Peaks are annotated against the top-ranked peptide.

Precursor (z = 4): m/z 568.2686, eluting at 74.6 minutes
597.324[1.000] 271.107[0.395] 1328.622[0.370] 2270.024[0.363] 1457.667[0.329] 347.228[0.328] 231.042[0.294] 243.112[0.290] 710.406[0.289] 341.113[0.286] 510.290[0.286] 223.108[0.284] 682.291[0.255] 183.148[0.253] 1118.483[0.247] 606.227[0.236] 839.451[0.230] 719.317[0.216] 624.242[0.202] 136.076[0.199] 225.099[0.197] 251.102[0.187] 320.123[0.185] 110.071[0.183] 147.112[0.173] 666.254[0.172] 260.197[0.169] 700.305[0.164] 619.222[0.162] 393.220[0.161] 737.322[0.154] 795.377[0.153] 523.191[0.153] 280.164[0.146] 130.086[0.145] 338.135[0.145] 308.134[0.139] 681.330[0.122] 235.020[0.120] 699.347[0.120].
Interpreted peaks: [(147.11, "y1 +K"), (260.20, "y2 +L"), (347.23, "y3 +S"), (510.29, "y4 +Y"), (597.32, "y5 +S"), (710.41, "y6 +I"), (839.45, "y7 +E"), (1457.67, "y10 +PIC(gsh)"), (700.31, "b6"), (130.09, "y1-NH3"), (682.29, "b6-H2O"), (795.38, "b7-H2O"), (223.11, "int(YS-CO)"), (225.10, "int(SH)"), (251.10, "int(YS)"), (320.12, "int(SYS-H2O)"), (338.14, "int(SYS)"), (619.22, "int(PIC(gsh))"), (699.35, "int(PYSHTI)"), (110.07, "imm(H)"), (136.08, "imm(Y)")]
Likeliest peptide: NPYSHTIPIC(gsh)EISYSLK, 0.85
Mods: glutathionylation on C10
Chemical formula: C99H152N24O33S2
Calculated mass: 2269.0395 Da
Error: +2.5 ppm
Bond coverage: 9 of 16
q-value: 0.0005
Observed mass: 2269.045 Da
Order taken from the database: N1-T6, P8-C10

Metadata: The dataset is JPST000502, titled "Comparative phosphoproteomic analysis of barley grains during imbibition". Sample details: organism: Hordeum vulgare; strain: Golden Promise; material: embryo; extract: phosphopeptide enrichment (HAMMOC, titania). Proteins were proteolysed with trypsin. Analysis was carried out on TripleTOF 5600.